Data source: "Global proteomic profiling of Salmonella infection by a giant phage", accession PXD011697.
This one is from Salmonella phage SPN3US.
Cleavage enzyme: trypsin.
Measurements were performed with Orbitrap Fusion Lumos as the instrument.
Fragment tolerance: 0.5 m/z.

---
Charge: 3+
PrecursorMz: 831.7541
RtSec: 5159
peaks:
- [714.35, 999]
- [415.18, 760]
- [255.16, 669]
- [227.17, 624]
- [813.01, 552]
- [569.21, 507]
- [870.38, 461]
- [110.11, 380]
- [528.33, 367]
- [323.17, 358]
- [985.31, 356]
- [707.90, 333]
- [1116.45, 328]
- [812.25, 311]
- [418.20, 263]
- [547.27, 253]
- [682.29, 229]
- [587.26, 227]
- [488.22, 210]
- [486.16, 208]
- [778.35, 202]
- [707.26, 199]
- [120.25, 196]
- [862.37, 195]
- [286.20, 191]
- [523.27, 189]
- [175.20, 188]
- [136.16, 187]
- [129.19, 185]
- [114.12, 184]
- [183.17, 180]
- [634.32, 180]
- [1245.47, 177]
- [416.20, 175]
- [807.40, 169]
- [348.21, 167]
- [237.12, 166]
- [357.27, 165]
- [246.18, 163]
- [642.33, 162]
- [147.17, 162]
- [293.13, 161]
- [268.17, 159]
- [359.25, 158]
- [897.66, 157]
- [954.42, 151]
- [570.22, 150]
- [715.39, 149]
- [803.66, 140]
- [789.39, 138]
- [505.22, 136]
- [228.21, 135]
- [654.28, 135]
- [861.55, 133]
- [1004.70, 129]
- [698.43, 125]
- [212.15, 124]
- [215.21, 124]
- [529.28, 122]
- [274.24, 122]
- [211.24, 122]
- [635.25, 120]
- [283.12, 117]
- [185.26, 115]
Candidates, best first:
- (-17.03)-QVGM(+15.99)ATLAVPIHSAEEAFNPNAVK [very high]
Calculated monoisotopic mass: 2492.2370 Da; Error: +1.4 ppm; Order not fixed by the main ion series: Q1-V2, P10-I11, H12-A17, P20-A22
Ion assignments: 110.11 [immonium H]; 129.19 [y1-H2O]; 147.17 [y1]; 183.17 [a2]; 211.24 [b2]; 246.18 [y2]; 268.17 [b3]; 415.18 [b4]; 416.20 [b4 M+1]; 486.16 [b5]; 528.33 [y5]; 529.28 [y5 M+1]; 569.21 [b6-H2O]; 587.26 [b6]; 642.33 [y6]; 682.29 [b7-H2O]; 698.43 [y13-H2O^2]; 707.26 [y13^2]; 789.39 [y7]; 812.25 [y15^2]; 862.37 [y16^2]; 870.38 [b9]; 897.66 [y17^2]; 954.42 [y18^2]; 1004.70 [y19^2]